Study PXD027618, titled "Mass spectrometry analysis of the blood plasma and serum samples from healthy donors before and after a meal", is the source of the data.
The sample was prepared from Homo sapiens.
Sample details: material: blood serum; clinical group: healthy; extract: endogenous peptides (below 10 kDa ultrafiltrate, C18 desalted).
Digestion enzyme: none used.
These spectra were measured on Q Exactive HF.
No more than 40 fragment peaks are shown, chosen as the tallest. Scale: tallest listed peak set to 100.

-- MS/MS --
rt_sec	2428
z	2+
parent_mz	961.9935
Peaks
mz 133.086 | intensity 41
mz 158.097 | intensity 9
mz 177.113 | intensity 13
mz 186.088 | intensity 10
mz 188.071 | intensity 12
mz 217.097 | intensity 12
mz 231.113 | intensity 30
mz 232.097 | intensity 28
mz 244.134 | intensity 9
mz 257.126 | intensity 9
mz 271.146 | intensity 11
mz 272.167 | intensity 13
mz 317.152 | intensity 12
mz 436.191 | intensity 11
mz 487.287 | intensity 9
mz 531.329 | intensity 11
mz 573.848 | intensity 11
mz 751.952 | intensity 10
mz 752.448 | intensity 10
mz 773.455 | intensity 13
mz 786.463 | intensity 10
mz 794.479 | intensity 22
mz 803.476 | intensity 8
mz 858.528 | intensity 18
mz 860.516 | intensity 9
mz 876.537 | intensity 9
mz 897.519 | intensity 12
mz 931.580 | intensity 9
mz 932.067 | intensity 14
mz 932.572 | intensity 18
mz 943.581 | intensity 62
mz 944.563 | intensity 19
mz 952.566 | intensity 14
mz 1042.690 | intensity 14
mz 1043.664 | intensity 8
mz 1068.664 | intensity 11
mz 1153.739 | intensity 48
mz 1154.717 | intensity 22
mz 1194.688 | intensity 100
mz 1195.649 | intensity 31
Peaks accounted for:
m/z 897.519: y8
m/z 1194.688: y11
m/z 186.088: b2
m/z 257.126: b3
Ranked matches:
1. NAAEDDLPTVELQGVVPR - very likely
Modifications: none
Mass error: -1.1 ppm
Backbone bonds with an ion: 4 of 17
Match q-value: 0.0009
From protein: Coagulation factor XIII A chain (F13A1, P00488)
Position in protein: 21-38
Residues whose order the peaks leave open: N1-A2, E4-L7, P8-V10, E11-R18